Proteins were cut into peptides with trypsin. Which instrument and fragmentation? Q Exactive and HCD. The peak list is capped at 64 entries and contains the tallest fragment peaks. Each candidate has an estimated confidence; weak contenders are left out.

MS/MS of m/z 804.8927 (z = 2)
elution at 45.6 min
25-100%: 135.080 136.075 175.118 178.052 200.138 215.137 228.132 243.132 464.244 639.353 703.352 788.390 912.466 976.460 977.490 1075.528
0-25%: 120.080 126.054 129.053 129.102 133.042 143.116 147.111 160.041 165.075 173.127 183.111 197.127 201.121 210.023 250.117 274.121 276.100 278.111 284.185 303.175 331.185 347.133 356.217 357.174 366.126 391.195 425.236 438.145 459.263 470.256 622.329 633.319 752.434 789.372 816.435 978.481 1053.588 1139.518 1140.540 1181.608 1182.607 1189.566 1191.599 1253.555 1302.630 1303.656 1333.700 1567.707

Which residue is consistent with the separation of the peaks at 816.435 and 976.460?
Delta = 160.025; match: cysteine (C) with carbamidomethylation (residue mass 160.031).

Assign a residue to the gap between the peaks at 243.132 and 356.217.
A residue mass of 113.084, that of leucine or isoleucine (L/I), matches the observed gap of 113.085.

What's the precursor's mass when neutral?
The expression (m/z − 1.00728) × 2 evaluates to 1607.771 Da.

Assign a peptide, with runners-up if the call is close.
LELNYC[Carbamidomethyl]IPM[Oxidation]GVQR (confidence 99%)

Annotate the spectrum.
m/z 243.132: b2
m/z 703.352: y6
m/z 639.353: y6-CH4SO
m/z 215.137: a2
m/z 912.466: y8-CH4SO
m/z 175.118: y1
m/z 976.460: y8
m/z 1075.528: y9-CH4SO
m/z 136.075: immonium Y
m/z 1189.566: y10-CH4SO
m/z 752.434: y7-CH4SO
m/z 356.217: b3
m/z 459.263: y4
m/z 1139.518: y9
m/z 816.435: y7
m/z 303.175: y2
m/z 133.042: immonium C(cam)
m/z 391.195: int LNY
m/z 1253.555: y10
m/z 470.256: b4
m/z 357.174: int ELN
m/z 633.319: b5

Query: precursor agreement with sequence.
The error is -5.7 ppm, given a calculated m/z of 804.8973.